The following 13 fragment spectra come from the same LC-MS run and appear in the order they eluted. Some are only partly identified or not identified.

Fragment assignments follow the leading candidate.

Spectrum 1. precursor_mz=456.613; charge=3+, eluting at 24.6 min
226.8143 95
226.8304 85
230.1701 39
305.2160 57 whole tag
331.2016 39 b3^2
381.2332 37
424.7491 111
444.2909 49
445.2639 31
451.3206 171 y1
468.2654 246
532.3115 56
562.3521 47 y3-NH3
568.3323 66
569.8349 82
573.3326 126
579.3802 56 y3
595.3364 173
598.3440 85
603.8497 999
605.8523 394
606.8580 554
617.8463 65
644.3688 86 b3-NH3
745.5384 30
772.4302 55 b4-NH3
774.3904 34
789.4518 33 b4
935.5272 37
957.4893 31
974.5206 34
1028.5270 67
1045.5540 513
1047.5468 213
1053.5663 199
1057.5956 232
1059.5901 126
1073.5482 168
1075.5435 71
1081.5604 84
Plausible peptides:
1. [TMTpro]-AREQGAK[TMTpro] - 0.35

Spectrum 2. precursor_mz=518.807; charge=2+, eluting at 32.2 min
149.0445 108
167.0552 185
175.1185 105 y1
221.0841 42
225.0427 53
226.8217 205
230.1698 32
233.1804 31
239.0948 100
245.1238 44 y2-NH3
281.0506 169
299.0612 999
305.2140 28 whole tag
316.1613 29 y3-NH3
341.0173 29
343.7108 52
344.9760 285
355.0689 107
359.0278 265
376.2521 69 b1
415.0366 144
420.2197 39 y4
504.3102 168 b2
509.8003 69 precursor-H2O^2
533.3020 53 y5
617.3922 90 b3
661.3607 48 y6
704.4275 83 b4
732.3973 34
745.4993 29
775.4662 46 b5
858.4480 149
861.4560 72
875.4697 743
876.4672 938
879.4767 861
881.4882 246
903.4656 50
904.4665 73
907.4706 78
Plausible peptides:
1. [TMTpro]-AQLSASR - 0.90
Calculated monoisotopic mass: 1035.5997 Da | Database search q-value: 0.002 | Residues the ladder does not order: none

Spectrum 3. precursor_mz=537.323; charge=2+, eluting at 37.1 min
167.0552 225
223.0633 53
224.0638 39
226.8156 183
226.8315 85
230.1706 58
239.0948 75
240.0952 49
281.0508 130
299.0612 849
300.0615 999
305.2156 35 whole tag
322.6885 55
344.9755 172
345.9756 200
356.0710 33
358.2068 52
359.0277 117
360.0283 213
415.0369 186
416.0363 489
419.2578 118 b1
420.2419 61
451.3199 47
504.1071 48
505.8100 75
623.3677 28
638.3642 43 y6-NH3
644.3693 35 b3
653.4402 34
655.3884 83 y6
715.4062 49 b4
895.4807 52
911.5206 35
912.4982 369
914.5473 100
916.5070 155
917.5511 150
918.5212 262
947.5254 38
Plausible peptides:
1. [TMTpro]-NPQALAR - 0.45

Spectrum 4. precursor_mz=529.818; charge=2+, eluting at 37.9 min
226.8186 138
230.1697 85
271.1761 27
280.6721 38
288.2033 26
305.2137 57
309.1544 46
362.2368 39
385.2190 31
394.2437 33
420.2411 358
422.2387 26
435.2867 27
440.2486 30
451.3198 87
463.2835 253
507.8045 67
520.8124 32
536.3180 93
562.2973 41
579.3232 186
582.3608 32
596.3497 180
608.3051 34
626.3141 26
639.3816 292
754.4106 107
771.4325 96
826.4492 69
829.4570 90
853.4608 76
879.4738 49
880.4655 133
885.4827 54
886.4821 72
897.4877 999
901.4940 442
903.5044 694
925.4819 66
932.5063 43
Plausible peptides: unidentified

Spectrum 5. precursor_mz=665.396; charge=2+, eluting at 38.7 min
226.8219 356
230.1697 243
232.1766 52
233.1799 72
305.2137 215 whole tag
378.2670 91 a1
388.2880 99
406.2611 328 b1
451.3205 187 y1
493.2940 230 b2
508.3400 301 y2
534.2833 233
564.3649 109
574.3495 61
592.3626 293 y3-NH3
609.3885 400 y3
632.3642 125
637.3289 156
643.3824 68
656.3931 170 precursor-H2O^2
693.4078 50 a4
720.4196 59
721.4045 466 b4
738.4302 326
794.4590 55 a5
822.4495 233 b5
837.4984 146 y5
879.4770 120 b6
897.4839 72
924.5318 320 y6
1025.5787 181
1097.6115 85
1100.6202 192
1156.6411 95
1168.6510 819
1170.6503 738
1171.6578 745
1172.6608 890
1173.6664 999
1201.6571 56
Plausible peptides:
1. [TMTpro]-TSDITGK[TMTpro] - 0.20
2. [TMTpro]-TSDTIGK[TMTpro] - 0.05
The peaks leave doubt about the order of one residue pair.

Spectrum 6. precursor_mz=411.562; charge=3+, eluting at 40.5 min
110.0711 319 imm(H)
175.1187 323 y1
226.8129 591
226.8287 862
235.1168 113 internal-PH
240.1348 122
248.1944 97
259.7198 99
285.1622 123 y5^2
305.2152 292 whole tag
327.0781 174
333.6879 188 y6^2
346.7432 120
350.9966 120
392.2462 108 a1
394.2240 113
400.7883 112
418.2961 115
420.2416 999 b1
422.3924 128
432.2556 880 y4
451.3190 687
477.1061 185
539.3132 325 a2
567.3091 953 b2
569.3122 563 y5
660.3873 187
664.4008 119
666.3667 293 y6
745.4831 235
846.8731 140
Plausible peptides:
1. [TMTpro]-DFPHSVAR - 0.90
Calculated monoisotopic mass: 1231.6634 Da | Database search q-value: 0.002 | Residues the ladder does not order: S5-A7

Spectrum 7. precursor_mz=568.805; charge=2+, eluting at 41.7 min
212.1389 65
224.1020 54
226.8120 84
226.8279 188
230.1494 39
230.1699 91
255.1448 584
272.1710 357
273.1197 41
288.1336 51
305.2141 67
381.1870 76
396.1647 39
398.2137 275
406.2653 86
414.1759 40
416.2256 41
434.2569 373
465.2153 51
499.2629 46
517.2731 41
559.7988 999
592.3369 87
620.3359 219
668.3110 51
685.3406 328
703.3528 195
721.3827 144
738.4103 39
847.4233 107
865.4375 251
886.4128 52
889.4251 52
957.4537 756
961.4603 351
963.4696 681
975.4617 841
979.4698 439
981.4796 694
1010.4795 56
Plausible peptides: not identified

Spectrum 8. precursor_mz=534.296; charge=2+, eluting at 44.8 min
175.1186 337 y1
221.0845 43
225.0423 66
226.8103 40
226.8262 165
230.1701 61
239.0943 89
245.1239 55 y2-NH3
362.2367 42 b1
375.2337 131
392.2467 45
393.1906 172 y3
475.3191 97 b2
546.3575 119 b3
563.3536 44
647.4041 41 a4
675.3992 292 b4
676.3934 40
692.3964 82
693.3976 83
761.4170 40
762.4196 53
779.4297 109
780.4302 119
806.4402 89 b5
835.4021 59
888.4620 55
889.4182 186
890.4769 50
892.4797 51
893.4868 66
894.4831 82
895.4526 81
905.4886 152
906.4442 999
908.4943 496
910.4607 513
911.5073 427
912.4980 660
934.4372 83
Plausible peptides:
1. [TMTpro]-GLAEMSR - 0.80

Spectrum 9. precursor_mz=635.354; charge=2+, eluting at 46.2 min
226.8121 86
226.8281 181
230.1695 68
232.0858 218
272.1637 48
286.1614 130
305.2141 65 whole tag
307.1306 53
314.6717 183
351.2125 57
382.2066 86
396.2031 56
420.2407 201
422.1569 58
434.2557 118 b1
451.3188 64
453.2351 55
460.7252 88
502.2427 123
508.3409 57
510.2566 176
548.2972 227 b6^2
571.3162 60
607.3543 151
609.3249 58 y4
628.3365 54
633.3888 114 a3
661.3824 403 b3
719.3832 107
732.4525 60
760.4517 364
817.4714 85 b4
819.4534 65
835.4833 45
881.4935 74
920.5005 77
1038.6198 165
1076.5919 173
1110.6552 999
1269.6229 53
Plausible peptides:
1. [TMTpro]-EINRFMR - 0.35

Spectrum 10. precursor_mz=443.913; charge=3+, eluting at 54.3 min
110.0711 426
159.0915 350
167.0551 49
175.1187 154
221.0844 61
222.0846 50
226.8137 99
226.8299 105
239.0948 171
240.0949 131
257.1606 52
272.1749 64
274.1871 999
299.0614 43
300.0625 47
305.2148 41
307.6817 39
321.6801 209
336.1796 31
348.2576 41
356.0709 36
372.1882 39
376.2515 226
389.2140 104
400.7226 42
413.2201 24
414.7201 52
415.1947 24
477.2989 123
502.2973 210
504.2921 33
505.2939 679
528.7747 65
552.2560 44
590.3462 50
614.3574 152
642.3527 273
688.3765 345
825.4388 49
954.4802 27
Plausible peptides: none found

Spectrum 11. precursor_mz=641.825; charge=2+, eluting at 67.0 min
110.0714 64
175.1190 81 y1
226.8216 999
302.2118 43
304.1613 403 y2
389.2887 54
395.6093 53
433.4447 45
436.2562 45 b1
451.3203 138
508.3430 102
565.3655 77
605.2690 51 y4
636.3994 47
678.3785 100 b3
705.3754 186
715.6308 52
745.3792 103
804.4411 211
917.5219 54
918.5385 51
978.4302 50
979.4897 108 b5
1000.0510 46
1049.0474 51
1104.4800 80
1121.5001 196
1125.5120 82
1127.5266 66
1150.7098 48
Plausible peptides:
1. [TMTpro]-MLEWDER - 0.40

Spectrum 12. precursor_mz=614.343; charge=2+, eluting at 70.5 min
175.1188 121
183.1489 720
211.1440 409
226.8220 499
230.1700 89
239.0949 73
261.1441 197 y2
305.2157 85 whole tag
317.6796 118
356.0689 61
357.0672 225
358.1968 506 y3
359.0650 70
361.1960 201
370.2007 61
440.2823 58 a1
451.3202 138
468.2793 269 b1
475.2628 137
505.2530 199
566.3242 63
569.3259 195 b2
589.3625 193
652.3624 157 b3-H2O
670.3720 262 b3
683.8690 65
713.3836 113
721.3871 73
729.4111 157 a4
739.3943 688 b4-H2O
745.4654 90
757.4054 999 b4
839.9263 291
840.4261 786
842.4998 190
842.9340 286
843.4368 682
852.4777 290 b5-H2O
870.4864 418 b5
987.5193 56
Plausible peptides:
1. [TMTpro]-YTTSLPIE - 0.90
Calculated monoisotopic mass: 1226.6719 Da | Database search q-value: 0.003 | Residues the ladder does not order: I7-E8

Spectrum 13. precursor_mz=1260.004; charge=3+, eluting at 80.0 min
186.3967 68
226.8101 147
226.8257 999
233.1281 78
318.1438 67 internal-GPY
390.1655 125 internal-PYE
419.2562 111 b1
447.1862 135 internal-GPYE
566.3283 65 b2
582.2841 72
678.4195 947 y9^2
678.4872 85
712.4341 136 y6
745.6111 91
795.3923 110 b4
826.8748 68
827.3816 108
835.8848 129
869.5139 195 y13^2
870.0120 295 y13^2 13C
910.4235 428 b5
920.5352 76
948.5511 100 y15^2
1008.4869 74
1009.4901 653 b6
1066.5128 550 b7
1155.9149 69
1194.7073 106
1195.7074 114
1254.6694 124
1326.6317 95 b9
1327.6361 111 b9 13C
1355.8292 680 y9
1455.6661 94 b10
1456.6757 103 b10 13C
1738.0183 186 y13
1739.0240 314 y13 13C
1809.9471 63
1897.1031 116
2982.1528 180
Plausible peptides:
1. [TMTpro]-NFNDDVGPYEQSLVGTPVADPNK[TMTpro]PLEVVR - 0.90
Calculated monoisotopic mass: 3776.9870 Da | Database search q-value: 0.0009 | Residues the ladder does not order: N3-D4, P8-Y9, Q11-V14, G15-T16, P17-D20, P21-K23, P24-R29

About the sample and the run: The protease here was trypsin. Spectra were acquired on Orbitrap Fusion Lumos.